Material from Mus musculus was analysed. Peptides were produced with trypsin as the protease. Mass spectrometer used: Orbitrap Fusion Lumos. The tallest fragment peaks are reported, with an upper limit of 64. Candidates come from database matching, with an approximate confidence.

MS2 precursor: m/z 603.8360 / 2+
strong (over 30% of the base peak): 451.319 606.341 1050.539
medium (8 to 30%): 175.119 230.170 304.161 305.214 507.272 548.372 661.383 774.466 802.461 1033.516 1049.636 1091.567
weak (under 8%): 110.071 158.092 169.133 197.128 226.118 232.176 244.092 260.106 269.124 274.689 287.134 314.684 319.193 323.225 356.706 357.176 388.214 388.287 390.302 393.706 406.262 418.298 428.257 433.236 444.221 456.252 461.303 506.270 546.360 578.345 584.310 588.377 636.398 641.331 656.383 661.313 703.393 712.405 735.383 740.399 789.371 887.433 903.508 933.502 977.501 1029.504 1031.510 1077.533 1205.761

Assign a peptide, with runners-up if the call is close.
[TMTpro]-LQDLEER 98%

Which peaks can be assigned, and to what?
158.092 -> y(1)-NH3; 175.119 -> y(1); 287.134 -> y(2)-NH3; 304.161 -> y(2); 305.214 -> whole tag; 390.302 -> a(1); 418.298 -> b(1); 546.360 -> b(2); 661.313 -> y(5); 661.383 -> b(3); 774.466 -> b(4); 789.371 -> y(6); 903.508 -> b(5)
Another precursor seems to contribute: [TMTpro]-SDVPVMQSNPK[TMTpro] (3+, m/z 604.01): 451.319 -> y(1); 507.272 -> b(2); 548.372 -> y(2); 606.341 -> b(3); 703.393 -> b(4); 802.461 -> b(5); 933.502 -> b(6)